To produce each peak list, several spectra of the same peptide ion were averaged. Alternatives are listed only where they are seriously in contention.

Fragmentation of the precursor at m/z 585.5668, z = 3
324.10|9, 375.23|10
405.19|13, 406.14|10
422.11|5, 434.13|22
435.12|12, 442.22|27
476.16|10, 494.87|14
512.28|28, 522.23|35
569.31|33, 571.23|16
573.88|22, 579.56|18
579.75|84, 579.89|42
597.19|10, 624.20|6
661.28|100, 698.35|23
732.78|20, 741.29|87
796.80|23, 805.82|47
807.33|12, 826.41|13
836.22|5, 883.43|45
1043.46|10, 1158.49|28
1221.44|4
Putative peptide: GSEC[Carbamidomethyl]YN[Deamidated]C[Carbamidomethyl]GQEGHISR
Confidence: 0.99
Mods: carbamidomethylation on C4, deamidation on N6 and carbamidomethylation on C7
Elemental formula: C68H103N23O28S2
Labelled peaks: 324.10 int C[Carbamidomethyl]Y; 375.23 y3; 405.19 y7-NH3++; 406.14 a4; 434.13 b4; 435.12 b4 iso1; 442.22 y8++; 512.28 y4; 522.23 y9++; 569.31 y5; 571.23 y10-NH3++; 579.56 p-H2O+++; 579.75 y10++; 579.89 p-NH3+++; 597.19 b5; 661.28 y11++; 698.35 y6; 732.78 y12-NH3++; 741.29 y12++; 796.80 y13-H2O++; 805.82 y13++; 826.41 y7; 883.43 y8; 1043.46 y9; 1158.49 y10

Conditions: Sample source (organism): Zea mays. Tandem mass spectra were obtained by CID.